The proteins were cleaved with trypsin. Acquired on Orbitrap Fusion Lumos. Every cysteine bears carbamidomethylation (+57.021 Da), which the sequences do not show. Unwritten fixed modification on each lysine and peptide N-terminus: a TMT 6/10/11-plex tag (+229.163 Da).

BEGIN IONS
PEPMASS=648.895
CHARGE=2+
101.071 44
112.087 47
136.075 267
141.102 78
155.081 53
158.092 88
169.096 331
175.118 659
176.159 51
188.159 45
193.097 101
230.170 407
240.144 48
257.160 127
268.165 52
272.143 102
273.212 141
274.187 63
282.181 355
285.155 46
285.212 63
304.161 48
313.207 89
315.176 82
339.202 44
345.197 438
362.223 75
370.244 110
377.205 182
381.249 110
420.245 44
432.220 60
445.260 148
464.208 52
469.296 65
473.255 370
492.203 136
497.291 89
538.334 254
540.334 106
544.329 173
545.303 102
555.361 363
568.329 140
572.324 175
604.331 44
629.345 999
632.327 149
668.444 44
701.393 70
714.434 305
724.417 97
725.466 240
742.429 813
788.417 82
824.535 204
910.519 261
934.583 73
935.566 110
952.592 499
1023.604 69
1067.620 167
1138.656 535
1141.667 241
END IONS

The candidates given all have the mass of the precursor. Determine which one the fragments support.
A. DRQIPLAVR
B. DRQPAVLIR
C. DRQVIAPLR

Candidate A. b and y ion matches: 10 for A, 5 for B and 5 for C.

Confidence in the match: strong
Interpreted peaks: b3+ at 629.345, b4+ at 742.429, y1+ at 175.118, b6+ at 952.592, b1+ at 345.197, whole tag at 230.170, y5+ at 555.361, internal-PLA at 282.181, y5-NH3+ at 538.334, y2-NH3+ at 257.160, b6-NH3+ at 935.566, internal-PLAV at 381.249, b4-H2O+ at 724.417, y1-NH3+ at 158.092, b6-H2O+ at 934.583, b7+ at 1023.604, y2+ at 274.187, immonium R-NH3 at 112.087, b5++ at 420.245, internal-QIP at 339.202, y6+ at 668.444, immonium Q at 101.071